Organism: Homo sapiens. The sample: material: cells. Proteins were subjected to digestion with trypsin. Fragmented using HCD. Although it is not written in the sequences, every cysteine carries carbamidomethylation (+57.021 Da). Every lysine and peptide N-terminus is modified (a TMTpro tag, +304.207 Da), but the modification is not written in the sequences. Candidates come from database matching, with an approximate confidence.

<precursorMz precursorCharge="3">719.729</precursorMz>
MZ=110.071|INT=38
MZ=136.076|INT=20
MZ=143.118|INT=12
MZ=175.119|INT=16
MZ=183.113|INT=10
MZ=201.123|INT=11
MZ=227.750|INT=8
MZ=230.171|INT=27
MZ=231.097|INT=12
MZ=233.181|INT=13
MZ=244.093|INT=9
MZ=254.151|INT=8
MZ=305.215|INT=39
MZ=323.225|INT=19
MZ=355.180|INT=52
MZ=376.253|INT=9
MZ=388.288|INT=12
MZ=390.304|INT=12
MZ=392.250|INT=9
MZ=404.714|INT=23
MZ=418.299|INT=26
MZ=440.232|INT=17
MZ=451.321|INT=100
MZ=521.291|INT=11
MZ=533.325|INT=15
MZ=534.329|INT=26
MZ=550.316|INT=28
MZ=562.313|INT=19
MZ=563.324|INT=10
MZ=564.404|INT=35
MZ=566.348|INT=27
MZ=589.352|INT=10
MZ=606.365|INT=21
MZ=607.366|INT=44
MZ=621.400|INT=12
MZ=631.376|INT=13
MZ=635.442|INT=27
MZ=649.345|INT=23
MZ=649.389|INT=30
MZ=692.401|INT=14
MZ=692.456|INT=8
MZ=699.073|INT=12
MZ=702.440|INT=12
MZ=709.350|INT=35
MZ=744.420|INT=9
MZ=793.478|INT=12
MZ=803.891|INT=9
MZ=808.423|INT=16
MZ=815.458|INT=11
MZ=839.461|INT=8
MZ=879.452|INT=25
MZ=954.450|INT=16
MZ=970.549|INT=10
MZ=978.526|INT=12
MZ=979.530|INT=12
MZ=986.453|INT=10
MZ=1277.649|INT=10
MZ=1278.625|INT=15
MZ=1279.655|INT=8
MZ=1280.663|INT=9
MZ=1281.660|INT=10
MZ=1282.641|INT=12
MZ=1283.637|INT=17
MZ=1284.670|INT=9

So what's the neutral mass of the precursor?
It comes to 2156.165 Da, via (m/z − 1.00728) × 3.

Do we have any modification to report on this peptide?
Yes, it carries oxidation on M3.

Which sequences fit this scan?
EQM(+15.99)VAVTEANEALK
Match probability: 99%

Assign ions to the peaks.
451.321 -> y1, 305.215 -> tag ion, 709.350 -> b3, 564.404 -> y2, 635.442 -> y3, 879.452 -> b5, 562.313 -> b2, 808.423 -> b4, 979.530 -> b6 13C, 978.526 -> b6, 815.458 -> b5-64, 1281.660 -> b9 13C2, 1280.663 -> b9 13C, 744.420 -> b4-64, 1279.655 -> b9

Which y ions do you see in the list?
y1, y2 and y3.

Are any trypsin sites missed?
Count: 0.

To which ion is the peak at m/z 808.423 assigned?
At m/z 808.423: b4, corresponding to the first 4 residues (EQMV), charge 1+.

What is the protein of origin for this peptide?
Golgin subfamily A member 3 (GOLGA3, Q08378), residues 944 to 957.